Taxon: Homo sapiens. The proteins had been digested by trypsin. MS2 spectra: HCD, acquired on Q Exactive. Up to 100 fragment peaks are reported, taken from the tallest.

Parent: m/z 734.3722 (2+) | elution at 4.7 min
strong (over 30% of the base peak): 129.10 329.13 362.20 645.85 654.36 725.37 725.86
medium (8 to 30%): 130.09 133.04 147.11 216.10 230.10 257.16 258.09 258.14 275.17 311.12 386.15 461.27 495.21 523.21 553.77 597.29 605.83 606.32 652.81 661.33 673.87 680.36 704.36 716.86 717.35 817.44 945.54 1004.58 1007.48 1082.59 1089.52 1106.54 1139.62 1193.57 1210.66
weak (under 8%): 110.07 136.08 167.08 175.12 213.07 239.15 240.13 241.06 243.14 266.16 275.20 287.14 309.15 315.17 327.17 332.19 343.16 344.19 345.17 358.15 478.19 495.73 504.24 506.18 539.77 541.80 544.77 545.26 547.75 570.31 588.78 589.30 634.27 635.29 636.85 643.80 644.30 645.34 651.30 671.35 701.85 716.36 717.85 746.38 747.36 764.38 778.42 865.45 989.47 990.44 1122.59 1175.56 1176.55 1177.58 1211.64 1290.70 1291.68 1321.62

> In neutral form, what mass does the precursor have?
1466.730 Da, where the mass equals 2 times (m/z − 1.00728).

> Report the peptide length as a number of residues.
13 residues in total.

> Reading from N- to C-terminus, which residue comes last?
K (lysine).

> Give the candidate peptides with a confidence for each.
C[+57.0215]PAGHKLNEVSQK
Conf.: almost certain

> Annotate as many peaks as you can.
147.11 y1
275.17 y2
362.20 y3
461.27 y4
704.36 y6
817.44 y7
945.54 y8
1082.59 y9
541.80 y9^2
1139.62 y10
570.31 y10^2
1210.66 y11
605.83 y11^2
654.36 y12^2
258.09 b2
329.13 b3
386.15 b4
523.21 b5
651.30 b6
764.38 b7
1007.48 b9
504.24 b9^2
1106.54 b10
553.77 b10^2
1193.57 b11
597.29 b11^2
1321.62 b12
661.33 b12^2
129.10 y1-H2O
130.09 y1-NH3
257.16 y2-H2O
258.14 y2-NH3
344.19 y3-H2O
345.17 y3-NH3
1122.59 y10-NH3
1290.70 y12-NH3
645.34 y12-H2O^2
645.85 y12-NH3^2
311.12 b3-H2O
634.27 b6-NH3
746.38 b7-H2O
747.36 b7-NH3
989.47 b9-H2O
990.44 b9-NH3
495.73 b9-NH3^2
1089.52 b10-NH3
544.77 b10-H2O^2
545.26 b10-NH3^2
1175.56 b11-H2O
1176.55 b11-NH3
588.78 b11-NH3^2
652.81 b12-NH3^2
133.04 a1
230.10 a2
358.15 a4
495.21 a5
725.37 prec-H2O^2
725.86 prec-NH3^2
216.10 int(SQ)
266.16 int(HK)
315.17 int(VSQ)
343.16 int(NEV)
110.07 Imm-H

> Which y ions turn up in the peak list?
y1, y2, y3, y4, y6, y7, y8, y9, y10, y11 and y12.

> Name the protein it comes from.
Fibrillin-1 (FBN1, P35555), residues 273 to 285.